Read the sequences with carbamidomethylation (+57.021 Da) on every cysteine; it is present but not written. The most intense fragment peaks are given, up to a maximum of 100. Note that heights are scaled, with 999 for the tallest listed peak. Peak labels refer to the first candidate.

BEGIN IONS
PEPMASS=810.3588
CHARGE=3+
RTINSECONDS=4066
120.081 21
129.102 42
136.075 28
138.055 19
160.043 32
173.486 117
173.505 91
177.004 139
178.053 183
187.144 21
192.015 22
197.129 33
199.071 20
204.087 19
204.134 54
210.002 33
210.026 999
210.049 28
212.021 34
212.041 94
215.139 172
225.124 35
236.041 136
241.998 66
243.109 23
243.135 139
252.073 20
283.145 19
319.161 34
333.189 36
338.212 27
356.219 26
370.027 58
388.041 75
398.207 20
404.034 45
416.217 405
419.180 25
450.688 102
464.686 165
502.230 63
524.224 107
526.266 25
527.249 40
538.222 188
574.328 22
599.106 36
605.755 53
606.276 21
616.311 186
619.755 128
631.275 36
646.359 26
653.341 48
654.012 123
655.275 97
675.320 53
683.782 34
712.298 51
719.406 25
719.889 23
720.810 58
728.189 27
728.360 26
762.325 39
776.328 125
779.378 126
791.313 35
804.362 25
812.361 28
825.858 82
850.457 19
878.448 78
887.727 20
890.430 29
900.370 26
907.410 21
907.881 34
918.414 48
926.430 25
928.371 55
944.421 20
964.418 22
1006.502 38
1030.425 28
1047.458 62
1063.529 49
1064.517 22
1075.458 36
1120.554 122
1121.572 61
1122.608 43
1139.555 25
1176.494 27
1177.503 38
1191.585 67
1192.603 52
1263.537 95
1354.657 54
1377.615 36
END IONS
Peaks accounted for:
333.19: y3
616.31: y6
779.38: y7
878.45: y8
1006.50: y9
1063.53: y10
1120.55: y11
1191.59: y12
1354.66: y13
964.42: y17^2
502.23: b4
631.28: b5
791.31: b6
928.37: b7
464.69: b7^2
538.22: b8^2
619.76: b9^2
655.28: b10^2
683.78: b11^2
712.30: b12^2
776.33: b13^2
825.86: b14^2
243.11: b4-NH3^2
1075.46: b19-H2O^2
900.37: a7
804.36: prec-H2O^3
120.08: F immonium
136.08: Y immonium
Proposed peptide: TREN(deam)ECHFYAGGQVYPGEASR (confidence 95%)
Molecular formula: C103H149N31O36S
Theoretical neutral mass: 2428.0502 Da
Error: +1.8 ppm
Matched intensity: 29%
Backbone bonds with an ion: 13 of 20
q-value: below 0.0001
Source protein: Peroxiredoxin-4 (Prdx4, O08807)
Position in protein: 49-69
Protein's organism: Mus musculus
Observed mass: 2428.055 Da
Residues whose order the peaks leave open: T1-N4, P16-E18, A19-R21

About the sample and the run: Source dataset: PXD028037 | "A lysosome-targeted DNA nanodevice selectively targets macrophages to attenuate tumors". Sample species: Mus musculus. Cleavage enzyme: trypsin. For these measurements the instrument was Orbitrap Fusion Lumos and fragmentation was done by HCD.